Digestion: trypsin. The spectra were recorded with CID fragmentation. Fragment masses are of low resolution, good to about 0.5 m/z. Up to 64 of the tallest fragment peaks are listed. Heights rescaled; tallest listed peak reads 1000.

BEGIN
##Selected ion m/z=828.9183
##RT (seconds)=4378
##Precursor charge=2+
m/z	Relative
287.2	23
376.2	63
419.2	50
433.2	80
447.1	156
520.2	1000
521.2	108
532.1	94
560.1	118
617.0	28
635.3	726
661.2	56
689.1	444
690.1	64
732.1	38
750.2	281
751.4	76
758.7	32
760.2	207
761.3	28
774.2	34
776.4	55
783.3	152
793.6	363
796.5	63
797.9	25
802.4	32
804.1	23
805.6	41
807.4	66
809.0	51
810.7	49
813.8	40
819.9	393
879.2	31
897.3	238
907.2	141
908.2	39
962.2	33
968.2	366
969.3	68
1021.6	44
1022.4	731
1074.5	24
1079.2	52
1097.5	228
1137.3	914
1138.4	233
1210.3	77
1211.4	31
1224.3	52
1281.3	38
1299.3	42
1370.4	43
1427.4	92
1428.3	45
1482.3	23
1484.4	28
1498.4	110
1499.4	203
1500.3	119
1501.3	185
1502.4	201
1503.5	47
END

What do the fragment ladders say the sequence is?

Precursor at m/z 828.9183 and 2+, hence neutral mass 1655.822 Da.

y ladder, starting at 19.018 for water plus a proton, read from the C-terminus:
y1 376.2: +357.2 = K(+229.16)
y2 433.2: +57.0 = G
y3 520.2: +87.0 = S
y4 635.3: +115.1 = D
y5 750.2: +114.9 = D
y6 897.3: +147.1 = F
y7 968.2: +70.9 = A
y8 1097.5: +129.3 = E
y9 1210.3: +112.8 = L/I
y10 1370.4: +160.1 = C(+57.02)
Going from the last y ion to the whole peptide (MH+): 286.4 = G with the terminal +229.16

b ladder as read from the N-terminus, with a proton (1.007) as the base:
b1 287.2: +286.2 = G with the terminal +229.16
b2 447.1: +159.9 = C(+57.02)
b3 560.1: +113.0 = L/I
b4 689.1: +129.0 = E
b5 760.2: +71.1 = A
b6 907.2: +147.0 = F
b7 1022.4: +115.2 = D
b8 1137.3: +114.9 = D
b9 1224.3: +87.0 = S
b10 1281.3: +57.0 = G
Whole peptide (MH+, less water) minus the last b ion: 357.5 = K(+229.16)

matched_peptide = (+229.16)-GC(+57.02)IEAFDDSGK(+229.16); calculated_mass = 1655.823 Da. The ladders do not distinguish L from I.

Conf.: confident, 99%
Fragment matches: y1 376.2 | y2 433.2 | y3 520.2 | y4 635.3 | y5 750.2 | y6 897.3 | y7 968.2 | y8 1097.5 | y9 1210.3 | y10 1370.4 | b1 287.2 | b2 447.1 | b3 560.1 | b4 689.1 | b5 760.2 | b6 907.2 | b7 1022.4 | b8 1137.3 | b9 1224.3 | b10 1281.3 | y8-H2O 1079.2 | a2 419.2 | a3 532.1 | a4 661.2 | precursor-H2O(2+) 819.9 | y3 isotope 521.2 | b4 isotope 690.1 | y5 isotope 751.4 | b5 isotope 761.3 | b6 isotope 908.2 | y7 isotope 969.3 | b8 isotope 1138.4 | y9 isotope 1211.4